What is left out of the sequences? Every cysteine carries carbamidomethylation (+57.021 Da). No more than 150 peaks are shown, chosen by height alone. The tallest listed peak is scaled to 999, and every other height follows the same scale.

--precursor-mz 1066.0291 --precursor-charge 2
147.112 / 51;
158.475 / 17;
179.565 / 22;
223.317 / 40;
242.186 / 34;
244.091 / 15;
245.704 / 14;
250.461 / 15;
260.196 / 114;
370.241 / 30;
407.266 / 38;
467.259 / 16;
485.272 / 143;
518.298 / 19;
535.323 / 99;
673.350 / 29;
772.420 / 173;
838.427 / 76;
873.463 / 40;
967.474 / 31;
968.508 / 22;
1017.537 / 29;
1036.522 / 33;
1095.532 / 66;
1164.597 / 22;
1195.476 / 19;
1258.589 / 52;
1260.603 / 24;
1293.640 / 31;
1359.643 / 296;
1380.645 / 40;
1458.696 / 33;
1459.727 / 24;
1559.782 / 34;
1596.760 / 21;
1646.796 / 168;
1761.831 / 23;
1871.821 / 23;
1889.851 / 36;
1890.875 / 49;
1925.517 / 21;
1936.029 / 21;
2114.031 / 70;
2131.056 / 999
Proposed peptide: KLGADSTVTYQESTDQFIK [0.99]
Elemental formula: C93H147N23O34 | Calculated mass: 2130.0481 Da | Precursor mass error: -2.1 ppm | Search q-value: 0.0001 | Source protein: NAD-dependent alcohol dehydrogenase (adh5, A0A060HK18) | Location: 233-251 | Species: Nitrososphaera viennensis | Residues whose order the peaks leave open: K1-L2, G3-A4, T14-D15
Interpreted peaks:
147.112: y1
242.186: b2
244.091: int. DQ
260.196: y2
370.241: b4
407.266: y3
467.259: b5-H2O
485.272: b5
518.298: y4-NH3
535.323: y4
673.350: b7
772.420: b8
838.427: y7
873.463: b9
967.474: y8
1036.522: b10
1095.532: y9
1164.597: b11
1258.589: y10
1293.640: b12
1359.643: y11
1380.645: b13
1458.696: y12
1559.782: y13
1596.760: b15
1646.796: y14
1761.831: y15
1889.851: y17
2131.056: prec

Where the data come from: Organism(s): Nitrososphaera viennensis EN76. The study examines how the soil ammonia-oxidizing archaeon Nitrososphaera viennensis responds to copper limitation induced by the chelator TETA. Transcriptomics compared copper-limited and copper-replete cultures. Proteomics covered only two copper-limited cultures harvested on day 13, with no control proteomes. Conditions of this sample: strain: EN76; material: cells; treatment: copper limitation (TETA chelator); time: 13 days; extract: TRIzol protein extract. The digest was prepared with trypsin. Spectrometer: Q Exactive Plus. Peaks come from MaxQuant's processed lists, in which most multiply charged fragments are given as 1+.